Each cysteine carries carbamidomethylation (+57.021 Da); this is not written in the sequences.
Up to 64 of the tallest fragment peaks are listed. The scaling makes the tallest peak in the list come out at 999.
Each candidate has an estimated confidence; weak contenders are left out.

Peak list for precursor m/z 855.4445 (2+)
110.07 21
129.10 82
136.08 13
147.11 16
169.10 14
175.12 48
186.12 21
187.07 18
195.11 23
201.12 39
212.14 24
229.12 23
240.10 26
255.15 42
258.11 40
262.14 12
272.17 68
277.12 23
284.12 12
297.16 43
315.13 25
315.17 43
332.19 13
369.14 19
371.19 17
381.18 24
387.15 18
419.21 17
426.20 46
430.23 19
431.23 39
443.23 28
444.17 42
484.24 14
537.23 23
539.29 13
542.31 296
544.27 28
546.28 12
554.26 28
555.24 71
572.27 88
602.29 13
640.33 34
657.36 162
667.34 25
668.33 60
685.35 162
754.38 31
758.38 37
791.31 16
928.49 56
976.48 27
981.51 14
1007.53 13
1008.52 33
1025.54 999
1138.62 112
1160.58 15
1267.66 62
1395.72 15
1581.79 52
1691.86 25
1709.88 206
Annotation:
ion	m/z
y1 +R	175.12
y2 +P	272.17
y5 +GNV	542.31
y7 +TD	758.38
y9 +GL	928.49
y10 +P	1025.54
y11 +I	1138.62
y12 +E	1267.66
y13 +Q	1395.72
y15 +GE	1581.79
b2 +KG	186.12
b3 +E	315.17
b4 +Q	443.23
b5 +E	572.27
b6 +I	685.35
y2-NH3	255.15
y10-H2O	1007.53
y10-NH3	1008.52
y14-NH3++	754.38
b2-NH3	169.10
b3-H2O	297.16
b4-NH3	426.20
b5-H2O	554.26
b5-NH3	555.24
b6-H2O	667.34
b6-NH3	668.33
a6	657.36
prec	1709.88
internal GE	187.07
internal EQ-H2O	240.10
internal EQ	258.11
internal GEQ	315.13
internal EQE-H2O	369.14
internal QEI	371.19
internal EQE	387.15
internal GEQE	444.17
internal PGLTD	484.24
Call: KGEQEIPGLTDGNVPR
Reliability: secure, 99%
Close rivals: none
Mods: none
Molecular formula: C72H120N22O26
Precursor error: +0.0 ppm
Explained intensity: 83%
Bond coverage: 11 of 15
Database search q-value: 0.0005
Order taken from the database: G8-L9, T10-D11, G12-V14

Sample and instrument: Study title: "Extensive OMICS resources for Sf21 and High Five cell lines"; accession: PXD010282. Species listed for the study: Spodoptera frugiperda and Trichoplusia ni. The sample: strain: Sf21; material: cells; extract: tryptic peptides, high pH reversed-phase prefractionated; method: MaxQuant Andromeda peak list, HCD FTMS. Digestion was done with trypsin. Fragments with a clear isotope pattern were recalculated as singly charged ions.